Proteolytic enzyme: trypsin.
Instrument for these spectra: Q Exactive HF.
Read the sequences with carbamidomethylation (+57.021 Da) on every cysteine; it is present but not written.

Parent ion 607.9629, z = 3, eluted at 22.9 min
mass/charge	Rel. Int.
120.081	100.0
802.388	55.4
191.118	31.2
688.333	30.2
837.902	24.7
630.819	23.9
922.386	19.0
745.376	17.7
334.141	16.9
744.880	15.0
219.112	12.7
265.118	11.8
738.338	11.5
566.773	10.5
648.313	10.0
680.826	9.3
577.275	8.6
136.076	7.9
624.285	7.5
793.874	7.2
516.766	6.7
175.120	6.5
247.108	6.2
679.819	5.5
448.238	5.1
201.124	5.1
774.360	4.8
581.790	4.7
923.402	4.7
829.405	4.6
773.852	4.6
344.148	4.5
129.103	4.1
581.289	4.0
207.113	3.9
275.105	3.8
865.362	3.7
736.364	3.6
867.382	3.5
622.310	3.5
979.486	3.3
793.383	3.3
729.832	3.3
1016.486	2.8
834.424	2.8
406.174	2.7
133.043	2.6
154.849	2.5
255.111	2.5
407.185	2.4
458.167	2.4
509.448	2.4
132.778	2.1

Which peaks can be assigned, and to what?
{"y8^2": 516.766, "y9^2": 581.289, "y10^2": 630.819, "y11^2": 688.333, "y12^2": 744.880, "y13^2": 802.388, "y14^2": 837.902, "b2": 219.112, "b3": 334.141, "y1-18": 129.103, "y10-17^2": 622.310, "y11-17^2": 679.819, "y12-17^2": 736.364, "y13-18^2": 793.383, "y13-17^2": 793.874, "y14-17^2": 829.405, "a2": 191.118, "internal DID": 344.148, "imm F": 120.081, "y9^2 13C": 581.790, "y12^2 13C": 745.376}

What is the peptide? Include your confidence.
FADIDVENSEENRRK (confident)
Likely interfering peptide: EYGGCAEICR [z=2] - y1 175.120, y3 448.238, y4 577.275, y5 648.313, y7 865.362, y8 922.386